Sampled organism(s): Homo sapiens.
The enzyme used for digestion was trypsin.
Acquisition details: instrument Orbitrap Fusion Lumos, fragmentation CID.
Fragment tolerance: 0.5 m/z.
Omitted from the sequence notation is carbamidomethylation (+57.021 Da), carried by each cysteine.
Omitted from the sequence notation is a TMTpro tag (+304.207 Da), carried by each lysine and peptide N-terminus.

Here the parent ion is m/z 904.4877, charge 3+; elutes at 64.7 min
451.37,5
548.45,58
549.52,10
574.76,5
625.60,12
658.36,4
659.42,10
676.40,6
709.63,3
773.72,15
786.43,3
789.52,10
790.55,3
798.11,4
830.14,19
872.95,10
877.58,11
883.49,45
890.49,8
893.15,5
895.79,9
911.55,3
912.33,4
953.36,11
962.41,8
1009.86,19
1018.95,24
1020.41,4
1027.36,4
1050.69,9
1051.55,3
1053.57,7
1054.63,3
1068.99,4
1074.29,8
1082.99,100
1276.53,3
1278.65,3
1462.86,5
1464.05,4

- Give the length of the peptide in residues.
  18 residues.

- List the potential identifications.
  YGM[+15.9949]NPHQTPAQLYTLQPK
Match confidence: 0.99

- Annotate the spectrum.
  1082.99,b16++
548.45,y2
883.49,b5
1018.95,b15++
1009.86,b15-H2O++ or b15-NH3++
830.14,b12++
773.72,b11++ or y11-H2O++
625.60,b8++
953.36,b14-H2O++ or b14-NH3++
659.42,y3-NH3
549.52,y2 isotope
789.52,y4
962.41,b14++
890.49,y5
1053.57,y6
676.40,y3
451.37,y1
1462.86,y10
658.36,y3-H2O
1464.05,y10 isotope
1020.41,b6
709.63,b10++
790.55,y4 isotope
786.43,b4
1054.63,y6 isotope
911.55,b13++

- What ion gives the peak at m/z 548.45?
  Ion y2 is the peak at m/z 548.45: the last 2 residues (PK), charge 1+.

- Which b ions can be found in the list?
  b4, b5, b6, b8, b10, b12, b13, b14, b15 and b16.

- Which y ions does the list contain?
  y1, y2, y3, y4, y5, y6 and y10.